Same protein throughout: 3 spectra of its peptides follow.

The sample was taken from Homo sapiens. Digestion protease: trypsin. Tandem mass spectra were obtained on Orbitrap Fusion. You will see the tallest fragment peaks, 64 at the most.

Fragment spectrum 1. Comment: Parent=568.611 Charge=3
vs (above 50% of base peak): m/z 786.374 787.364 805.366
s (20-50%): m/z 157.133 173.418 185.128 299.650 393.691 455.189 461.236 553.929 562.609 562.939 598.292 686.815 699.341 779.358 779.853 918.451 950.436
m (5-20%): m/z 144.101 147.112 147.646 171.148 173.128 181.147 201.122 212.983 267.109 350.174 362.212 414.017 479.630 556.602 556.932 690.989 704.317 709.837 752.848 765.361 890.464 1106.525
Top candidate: TVRWC(cm)TISTHEANK
Probability correct: 99%
Peak labels:
147.11,y1
173.13,a2
201.12,b2
267.11,internal HE
299.65,y5^2+
350.17,y6^2+
393.69,y7^2+
455.19,internal STHE
461.24,y4
562.61,precursor-18^3+
562.94,precursor-17^3+
598.29,y5
686.82,b11^2+
699.34,y6
704.32,b5
779.36,b13^2+
779.85,b13^2+ isotope
786.37,y7
787.36,b6-18
805.37,b6
918.45,b7
1106.53,b9

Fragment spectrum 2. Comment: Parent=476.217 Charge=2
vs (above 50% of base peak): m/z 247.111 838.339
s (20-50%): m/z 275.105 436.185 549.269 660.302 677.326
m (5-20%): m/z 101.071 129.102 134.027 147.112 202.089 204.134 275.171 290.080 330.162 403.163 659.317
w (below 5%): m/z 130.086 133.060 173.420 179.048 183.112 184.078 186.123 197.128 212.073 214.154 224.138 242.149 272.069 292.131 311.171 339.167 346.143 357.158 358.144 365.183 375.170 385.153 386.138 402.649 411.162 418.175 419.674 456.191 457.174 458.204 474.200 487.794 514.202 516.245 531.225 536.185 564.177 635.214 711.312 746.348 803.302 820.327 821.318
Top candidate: LC(cm)QLC(cm)AGK
Probability correct: 99%
Peak labels:
101.07,immonium Q
129.10,y1-18
130.09,y1-17
147.11,y1
186.12,y2-18
204.13,y2
214.15,internal QL-28
242.15,internal QL
247.11,a2
275.11,b2
275.17,y3
290.08,internal C(cm)Q
339.17,y6^2+
346.14,internal LC(cm)A
375.17,a3
385.15,b3-18
386.14,b3-17
403.16,b3
411.16,y7-17^2+
418.18,y4-18
419.67,y7^2+
436.19,y4
474.20,internal QLC(cm)A
516.25,b4
549.27,y5
564.18,internal C(cm)QLC(cm)
660.30,y6-17
677.33,y6
821.32,y7-17
838.34,y7

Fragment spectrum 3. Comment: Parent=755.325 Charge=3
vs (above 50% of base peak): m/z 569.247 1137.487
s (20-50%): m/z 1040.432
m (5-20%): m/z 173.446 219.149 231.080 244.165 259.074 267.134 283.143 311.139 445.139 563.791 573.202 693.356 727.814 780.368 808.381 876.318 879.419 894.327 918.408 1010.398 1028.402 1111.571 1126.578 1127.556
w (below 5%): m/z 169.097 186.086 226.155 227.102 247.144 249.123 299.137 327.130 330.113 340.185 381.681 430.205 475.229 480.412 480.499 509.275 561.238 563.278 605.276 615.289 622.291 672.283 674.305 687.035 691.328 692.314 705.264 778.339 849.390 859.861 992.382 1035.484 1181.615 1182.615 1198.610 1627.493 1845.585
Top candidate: AAANFFSASC(cm)VPC(cm)ADQSSFPK
Probability correct: 99%
Peak labels:
186.09,internal AN
226.16,y2-18
231.08,internal PC(cm)-28
244.17,y2
259.07,internal PC(cm)
330.11,internal PC(cm)A
445.14,internal PC(cm)AD
475.23,b5
569.25,y10^2+
605.28,b6-17
622.29,b6
693.36,y6
780.37,b8
808.38,y7
849.39,b9-18
879.42,y8
1010.40,b10-18
1028.40,b10
1040.43,y9
1137.49,y10

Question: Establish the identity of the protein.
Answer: Serotransferrin (TF, Q29443, Bos taurus).

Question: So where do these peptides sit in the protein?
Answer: TVRWCTISTHEANK (24-37), AAANFFSASCVPCADQSSFPK (167-187), LCQLCAGK (188-195).

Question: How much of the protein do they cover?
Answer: Out of 704 residues, 43; that is 6%.